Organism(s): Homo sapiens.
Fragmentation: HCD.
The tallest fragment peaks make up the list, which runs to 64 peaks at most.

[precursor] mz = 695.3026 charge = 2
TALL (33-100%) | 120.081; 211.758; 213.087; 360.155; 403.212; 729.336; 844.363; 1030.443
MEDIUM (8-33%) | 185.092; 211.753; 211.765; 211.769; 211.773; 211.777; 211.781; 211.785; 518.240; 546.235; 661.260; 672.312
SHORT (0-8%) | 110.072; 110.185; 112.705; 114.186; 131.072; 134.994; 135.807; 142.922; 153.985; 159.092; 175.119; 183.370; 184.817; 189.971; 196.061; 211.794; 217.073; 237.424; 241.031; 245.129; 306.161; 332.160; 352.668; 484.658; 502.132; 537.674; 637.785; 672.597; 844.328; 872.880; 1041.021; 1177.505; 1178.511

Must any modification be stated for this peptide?
None to report.

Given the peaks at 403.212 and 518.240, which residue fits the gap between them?
The residue mass of aspartate (D) is 115.027, which matches the gap of 115.028.

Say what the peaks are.
175.119 (y1 +R); 306.161 (y2 +M); 403.212 (y3 +P); 518.240 (y4 +D); 672.312 (y6 +PG); 729.336 (y7 +G); 844.363 (y8 +D); 1030.443 (y9 +W); 1177.505 (y10 +F); 637.785 (y11++ +P); 213.087 (b2 +DP); 360.155 (b3 +F); 546.235 (b4 +W); 661.260 (b5 +D); 185.092 (a2); 332.160 (a3); 245.129 (PF internal); 120.081 (Imm-F); 159.092 (Imm-W); 1178.511 (y10 isotope)

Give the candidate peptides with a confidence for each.
DPFWDGPGDPMR
Reliability: 0.99
Competing matches: -

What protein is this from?
Serine/threonine-protein phosphatase 1 regulatory subunit 10 (PPP1R10, Q96QC0), residues 677 to 688.